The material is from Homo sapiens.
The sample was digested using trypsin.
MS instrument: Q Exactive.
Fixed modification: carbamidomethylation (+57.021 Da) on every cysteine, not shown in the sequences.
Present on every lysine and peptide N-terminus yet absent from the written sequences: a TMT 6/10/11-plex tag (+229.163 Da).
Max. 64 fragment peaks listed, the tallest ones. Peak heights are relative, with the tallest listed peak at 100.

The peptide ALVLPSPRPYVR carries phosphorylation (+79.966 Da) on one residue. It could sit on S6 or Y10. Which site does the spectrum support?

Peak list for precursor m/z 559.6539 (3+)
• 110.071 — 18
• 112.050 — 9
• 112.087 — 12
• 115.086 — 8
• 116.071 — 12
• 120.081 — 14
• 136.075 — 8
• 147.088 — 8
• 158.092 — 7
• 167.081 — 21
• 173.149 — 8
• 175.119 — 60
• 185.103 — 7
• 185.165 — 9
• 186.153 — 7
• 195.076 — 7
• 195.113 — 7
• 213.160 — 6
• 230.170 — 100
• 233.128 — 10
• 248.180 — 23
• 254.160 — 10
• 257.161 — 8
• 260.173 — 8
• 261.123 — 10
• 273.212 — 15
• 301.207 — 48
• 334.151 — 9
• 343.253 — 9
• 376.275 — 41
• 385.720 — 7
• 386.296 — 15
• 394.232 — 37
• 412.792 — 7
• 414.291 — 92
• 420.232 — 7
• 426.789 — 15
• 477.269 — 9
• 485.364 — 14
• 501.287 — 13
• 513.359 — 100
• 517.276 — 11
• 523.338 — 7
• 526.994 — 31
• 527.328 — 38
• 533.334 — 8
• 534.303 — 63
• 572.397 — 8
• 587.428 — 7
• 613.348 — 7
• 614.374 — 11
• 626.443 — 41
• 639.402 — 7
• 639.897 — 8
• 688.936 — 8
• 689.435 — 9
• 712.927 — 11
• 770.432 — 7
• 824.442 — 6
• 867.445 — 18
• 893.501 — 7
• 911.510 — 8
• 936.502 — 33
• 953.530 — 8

Position of the modification: S6. Written out: ALVLPS(+79.97)PRPYVR. With the modification on S6 there is a fit to y6^2 at 394.232 and y4 at 534.303; with it on Y10 there is not.

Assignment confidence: near certain
Assignments:
112.09 → imm(R-17)
136.08 → imm(Y)
158.09 → y1-17
175.12 → y1
185.17 → internal-LV-28
213.16 → internal-LV
230.17 → tag ion
233.13 → internal-PY-28
254.16 → internal-PR
257.16 → y2-17
261.12 → internal-PY
273.21 → a1
301.21 → b1
385.72 → y6-17^2
386.30 → a2
394.23 → y6^2
414.29 → b2
477.27 → y8-98^2
485.36 → a3
513.36 → b3
517.28 → y4-17
523.34 → b8-98^2
526.99 → parent-98^3
527.33 → parent-98^3 iso1
534.30 → y4
613.35 → internal-PRPYV
626.44 → b4
770.43 → y6-17
953.53 → y8-98